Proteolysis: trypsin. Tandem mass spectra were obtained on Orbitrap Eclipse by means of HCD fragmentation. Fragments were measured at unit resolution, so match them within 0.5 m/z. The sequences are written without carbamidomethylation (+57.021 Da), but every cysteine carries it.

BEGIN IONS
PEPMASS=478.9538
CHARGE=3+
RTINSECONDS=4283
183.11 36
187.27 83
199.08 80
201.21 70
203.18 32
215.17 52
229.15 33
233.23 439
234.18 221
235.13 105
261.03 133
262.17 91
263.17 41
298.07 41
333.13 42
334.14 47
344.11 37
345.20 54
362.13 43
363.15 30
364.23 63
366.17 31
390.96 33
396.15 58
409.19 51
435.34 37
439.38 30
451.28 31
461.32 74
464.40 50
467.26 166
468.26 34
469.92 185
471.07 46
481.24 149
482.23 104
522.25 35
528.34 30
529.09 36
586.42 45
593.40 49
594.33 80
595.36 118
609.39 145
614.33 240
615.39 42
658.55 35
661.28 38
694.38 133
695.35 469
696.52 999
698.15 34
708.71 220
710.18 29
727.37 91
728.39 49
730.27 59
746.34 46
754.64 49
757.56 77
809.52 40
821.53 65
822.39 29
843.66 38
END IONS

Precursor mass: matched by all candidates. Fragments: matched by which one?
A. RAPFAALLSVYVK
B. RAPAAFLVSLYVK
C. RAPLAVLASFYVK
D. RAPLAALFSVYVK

Option B. Matched b and y fragment ions: 10 for A, 14 for B, 2 for C and 4 for D.

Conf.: 0.99
Explained peaks: 199.08 (b4++); 229.15 (y2-NH3); 364.23 (b7++); 396.15 (b4); 409.19 (y3); 467.26 (b5); 468.26 (b5 iso1); 522.25 (y4); 595.36 (b11++ or y11-H2O++); 609.39 (y5); 614.33 (b6); 615.39 (b6 iso1); 727.37 (b7); 728.39 (b7 iso1); 821.53 (y7); 822.39 (y7 iso1)